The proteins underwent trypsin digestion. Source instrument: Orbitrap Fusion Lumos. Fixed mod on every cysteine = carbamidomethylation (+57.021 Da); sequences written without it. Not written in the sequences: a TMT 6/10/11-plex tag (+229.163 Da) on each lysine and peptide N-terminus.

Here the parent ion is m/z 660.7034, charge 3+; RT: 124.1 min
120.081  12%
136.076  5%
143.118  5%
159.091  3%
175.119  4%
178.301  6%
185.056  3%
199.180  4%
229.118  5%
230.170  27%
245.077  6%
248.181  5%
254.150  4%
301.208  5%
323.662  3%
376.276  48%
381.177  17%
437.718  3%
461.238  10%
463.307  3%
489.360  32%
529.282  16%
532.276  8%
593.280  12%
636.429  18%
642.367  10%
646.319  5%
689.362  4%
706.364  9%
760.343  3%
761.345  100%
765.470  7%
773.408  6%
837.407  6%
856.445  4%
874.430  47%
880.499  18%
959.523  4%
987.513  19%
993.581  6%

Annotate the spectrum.
376.276 [y1]; 489.360 [y2]; 636.429 [y3]; 765.470 [y4]; 880.499 [y5]; 993.581 [y6]; 301.208 [b1]; 461.238 [b2]; 532.276 [b3]; 646.319 [b4]; 761.345 [b5]; 874.430 [b6]; 987.513 [b7]; 959.523 [a7]; 229.118 [internal DL]; 245.077 [internal DE]; 120.081 [imm. F]; 230.170 [cleaved tag]

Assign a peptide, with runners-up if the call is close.
ACANDLLIDEFLK (prob. 99%)

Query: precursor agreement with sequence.
The expected m/z is 660.7007, making the error +4.0 ppm.

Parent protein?
Mitogen-activated protein kinase kinase kinase 5 (Map3k5, O35099), residues 934 to 946.

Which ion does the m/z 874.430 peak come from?
The identity of the m/z 874.430 peak is b6: the first 6 residues (ACANDL), charge 1+.